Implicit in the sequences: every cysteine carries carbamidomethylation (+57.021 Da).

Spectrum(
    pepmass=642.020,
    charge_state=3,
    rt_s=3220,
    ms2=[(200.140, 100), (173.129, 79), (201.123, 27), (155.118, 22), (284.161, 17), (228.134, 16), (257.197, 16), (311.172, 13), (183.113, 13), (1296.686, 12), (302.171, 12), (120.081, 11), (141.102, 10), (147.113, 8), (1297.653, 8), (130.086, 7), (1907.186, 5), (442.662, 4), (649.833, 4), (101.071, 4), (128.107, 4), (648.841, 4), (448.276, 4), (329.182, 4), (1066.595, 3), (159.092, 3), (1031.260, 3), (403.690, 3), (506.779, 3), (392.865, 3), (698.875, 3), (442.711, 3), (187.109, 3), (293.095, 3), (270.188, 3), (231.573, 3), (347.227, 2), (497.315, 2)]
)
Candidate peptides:
  NITVTVSGSNFDKLTSLK: very likely, 90%
Modified residues: none
Matched intensity: 75%
Backbone bonds with an ion: 6 of 17
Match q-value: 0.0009
Stretches of unproven order: N1-I2, V4-V6, S7-L14, S16-L17
Explained peaks: 120.08 -> Imm-F, 130.09 -> y1-NH3, 147.11 -> y1, 173.13 -> internal TV-CO, 183.11 -> internal TV-H2O, 187.11 -> internal VS, 200.14 -> a2, 201.12 -> internal TV, 228.13 -> b2, 284.16 -> internal TVT-H2O, 302.17 -> internal TVT, 311.17 -> b3-H2O, 329.18 -> b3, 347.23 -> y3, 448.28 -> y4, 648.84 -> y12^2, 1296.69 -> y12

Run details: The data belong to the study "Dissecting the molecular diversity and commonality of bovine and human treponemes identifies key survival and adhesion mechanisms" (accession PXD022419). The sample: material: cell pellet. Digest: trypsin. Run on Q Exactive.